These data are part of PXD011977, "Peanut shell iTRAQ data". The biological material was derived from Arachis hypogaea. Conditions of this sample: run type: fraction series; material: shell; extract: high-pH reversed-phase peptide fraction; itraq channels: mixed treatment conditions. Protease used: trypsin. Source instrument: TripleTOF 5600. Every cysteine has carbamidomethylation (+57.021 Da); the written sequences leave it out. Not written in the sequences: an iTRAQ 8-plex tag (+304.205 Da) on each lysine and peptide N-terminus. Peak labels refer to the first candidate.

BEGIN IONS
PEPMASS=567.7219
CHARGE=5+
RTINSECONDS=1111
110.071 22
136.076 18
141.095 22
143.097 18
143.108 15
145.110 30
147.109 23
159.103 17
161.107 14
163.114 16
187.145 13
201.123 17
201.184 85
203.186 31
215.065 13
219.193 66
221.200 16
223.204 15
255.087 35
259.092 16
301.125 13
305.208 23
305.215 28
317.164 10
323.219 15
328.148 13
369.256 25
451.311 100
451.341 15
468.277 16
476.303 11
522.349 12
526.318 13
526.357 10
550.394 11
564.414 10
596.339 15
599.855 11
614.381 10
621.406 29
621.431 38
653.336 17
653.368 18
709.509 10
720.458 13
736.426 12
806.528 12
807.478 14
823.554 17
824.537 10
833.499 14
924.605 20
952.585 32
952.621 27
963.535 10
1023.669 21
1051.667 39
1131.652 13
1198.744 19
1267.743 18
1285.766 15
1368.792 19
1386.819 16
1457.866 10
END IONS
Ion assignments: y1 (451.311) | b4 (1051.667) | y3 (621.431) | cleaved tag (305.215) | b3 (952.621) | b1²⁺ (369.256) | a4 (1023.669) | a3 (924.605) | b5 (1198.744) | b7-H2O (1368.792) | b6-H2O (1267.743) | b7 (1386.819) | b6 (1285.766) | b2-H2O (806.528) | a1 (709.509) | b2 (824.537) | b8 (1457.866)
Leading candidate: KSQVFSTAADNQTQVGIK [high, 99%]
PTMs: only the fixed ones; Calculated mass: 2833.6066 Da; Share of listed intensity explained: 32%; Observed mass: 2833.573 Da; Stretches of unproven order: A9-V15, G16-I17